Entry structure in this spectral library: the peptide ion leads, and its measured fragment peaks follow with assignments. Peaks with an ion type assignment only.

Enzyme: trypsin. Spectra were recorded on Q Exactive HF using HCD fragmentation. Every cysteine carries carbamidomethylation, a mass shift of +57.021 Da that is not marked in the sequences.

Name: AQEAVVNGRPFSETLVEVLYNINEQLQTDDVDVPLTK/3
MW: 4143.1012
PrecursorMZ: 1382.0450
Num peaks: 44
129.103 2 y1-H2O
130.087 2 y1-NH3
147.113 2 y1
183.077 3 b2-NH3
200.103 4 b2
228.136 2 internal NI
229.118 2 internal VE
248.161 17 y2
312.192 4 internal PLT
329.146 5 b3
357.175 2 internal INE
361.245 3 y3
372.153 4 internal NEQ
391.198 3 internal LYN
400.184 6 b4
440.288 5 y4-H2O
458.298 100 y4
499.252 7 b5
557.367 9 y5
672.391 11 y6
712.364 3 b7
734.866 4 b14-H2O^2
743.869 2 b14^2
744.371 4 b14^2+i
771.462 5 y7
791.401 3 b15-H2O^2
800.908 5 y14^2
849.942 3 b16^2
886.491 3 y8
905.462 4 b17-H2O^2
914.468 7 b17^2
914.969 10 b17^2+i
925.488 11 b9
955.493 2 b18-NH3^2
964.001 6 b18^2
1001.516 5 y9
1102.571 10 y10
1213.595 3 y11-NH3
1215.630 5 b22^2
1230.619 7 y11
1343.704 4 y12
1454.740 2 y13-NH3
1600.810 3 y14
1698.880 3 b16
Assignment confidence: near certain